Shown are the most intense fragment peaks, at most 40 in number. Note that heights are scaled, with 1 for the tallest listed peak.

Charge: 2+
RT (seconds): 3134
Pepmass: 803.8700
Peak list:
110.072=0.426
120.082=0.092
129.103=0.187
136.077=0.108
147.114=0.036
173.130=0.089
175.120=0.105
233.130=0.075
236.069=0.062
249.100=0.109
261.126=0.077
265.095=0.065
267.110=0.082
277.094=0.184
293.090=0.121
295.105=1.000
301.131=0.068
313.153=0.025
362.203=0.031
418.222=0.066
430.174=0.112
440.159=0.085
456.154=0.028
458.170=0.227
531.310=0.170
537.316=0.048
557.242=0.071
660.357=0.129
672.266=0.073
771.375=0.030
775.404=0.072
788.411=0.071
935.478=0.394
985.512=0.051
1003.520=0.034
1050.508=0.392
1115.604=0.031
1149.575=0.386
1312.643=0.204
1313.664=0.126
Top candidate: [Acetyl]-DHYVDFQELGWR (prob. 0.99)
PTMs: acetylation on the N-terminus
Chemical formula: C74H99N19O22
Theoretical neutral mass: 1605.7212 Da
Intensity explained: 77%
Protein: Inhibin beta E chain (INHBE, P58166)
Residues: 251-262
Order taken from the database: D1-H2, G10-W11
Explained peaks: 295.11 (b2), 110.07 (imm H), 935.48 (y7), 1050.51 (y8), 1149.58 (y9), 458.17 (b3), 1312.64 (y10), 277.09 (b2-H2O), 531.31 (y4), 660.36 (y5), 430.17 (a3), 136.08 (imm Y), 175.12 (y1), 120.08 (imm F), 440.16 (b3-H2O), 267.11 (a2), 672.27 (b5), 788.41 (y6), 557.24 (b4), 301.13 (internal-HY), 418.22 (y3)

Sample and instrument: This sample is of Homo sapiens origin. Protease: trypsin. MS/MS fragmentation: HCD.